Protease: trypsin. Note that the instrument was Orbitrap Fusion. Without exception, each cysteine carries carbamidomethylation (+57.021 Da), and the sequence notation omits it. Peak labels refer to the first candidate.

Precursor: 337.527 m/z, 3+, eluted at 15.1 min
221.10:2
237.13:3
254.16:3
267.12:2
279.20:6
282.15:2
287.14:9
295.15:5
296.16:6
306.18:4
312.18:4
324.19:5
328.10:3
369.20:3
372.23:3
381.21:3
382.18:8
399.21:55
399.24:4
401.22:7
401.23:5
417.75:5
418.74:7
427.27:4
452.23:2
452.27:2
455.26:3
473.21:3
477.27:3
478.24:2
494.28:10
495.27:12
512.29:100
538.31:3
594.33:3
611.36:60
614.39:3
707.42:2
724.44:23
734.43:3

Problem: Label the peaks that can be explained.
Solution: y2 +HR 312.18, y3 +S 399.21, y4 +L 512.29, y5 +V 611.36, y5(2+) 306.18, y6 +L 724.44, y8(2+) +GQ 455.26, b3 +TGQ 287.14, y2-NH3 295.15, y3-NH3 382.18, y4-H2O 494.28, y4-NH3 495.27, y5-NH3 594.33, y6-NH3 707.42, y7-H2O(2+) 417.75

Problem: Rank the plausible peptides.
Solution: {"TGQLVLSHR": "near certain, 99%"}

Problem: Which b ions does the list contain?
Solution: b3.